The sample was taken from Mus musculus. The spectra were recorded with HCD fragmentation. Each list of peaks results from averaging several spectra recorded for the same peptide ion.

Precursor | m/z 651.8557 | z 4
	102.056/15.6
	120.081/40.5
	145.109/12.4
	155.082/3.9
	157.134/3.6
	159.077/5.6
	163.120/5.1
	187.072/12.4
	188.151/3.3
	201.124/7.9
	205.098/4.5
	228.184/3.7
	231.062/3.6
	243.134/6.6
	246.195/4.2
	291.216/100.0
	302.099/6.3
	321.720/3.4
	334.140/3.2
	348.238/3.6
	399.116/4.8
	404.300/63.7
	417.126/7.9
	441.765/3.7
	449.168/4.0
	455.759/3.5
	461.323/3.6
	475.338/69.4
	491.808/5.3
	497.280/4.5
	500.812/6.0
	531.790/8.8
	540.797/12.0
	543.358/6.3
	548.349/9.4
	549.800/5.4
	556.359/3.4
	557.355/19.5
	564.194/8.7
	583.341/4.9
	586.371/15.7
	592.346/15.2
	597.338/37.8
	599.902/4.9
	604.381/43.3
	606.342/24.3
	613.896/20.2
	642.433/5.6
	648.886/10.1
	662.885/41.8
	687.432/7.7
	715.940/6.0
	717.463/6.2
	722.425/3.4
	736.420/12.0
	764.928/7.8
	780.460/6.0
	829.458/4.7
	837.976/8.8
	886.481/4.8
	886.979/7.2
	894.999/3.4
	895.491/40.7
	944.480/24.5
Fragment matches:
imm E	102.056
imm F	120.081
whole tag	145.109
internal-GE-CO	159.077
internal-GE	187.072
internal-SL	201.124
internal-FG	205.098
internal-DD	231.062
internal-LE	243.134
y1	291.216
internal-GED	302.099
b3-H3PO4++	321.720
internal-FGE	334.140
y2	404.300
internal-GEDD	417.126
internal-FGED	449.168
b5++	455.759
y3	475.338
b6-H2O++	497.280
b7-H3PO4++	500.812
b7-H2O++	540.797
b7++	549.800
b8-H3PO4++	557.355
y4-H2O	586.371
b8-H2O++	597.338
y4	604.381
b8++	606.342
b9-H3PO4++	613.896
b3-H3PO4	642.433
b9++	662.885
b10-H3PO4++	687.432
b11-H3PO4++	715.940
y5	717.463
b10++	736.420
b11++	764.928
b12-H3PO4++	780.460
b12++	829.458
b13-H3PO4++	837.976
b14-H3PO4++	895.491
b14++	944.480
Top candidate: [iTRAQ4plex]-RK[iTRAQ4plex]S[Phospho]GITSLLFGEDDLEALK[iTRAQ4plex]
P(correct): 99%
Formula: C104[13C]9H191N27[15N]3O37P
Calculated monoisotopic mass: 2603.3937 Da
Explained intensity: 84%
Bonds covered: 12 of 18
Source protein: Small G protein signaling modulator 3 (Sgsm3, Q8VCZ6)
Residues: 404-422
Protein's organism: Mus musculus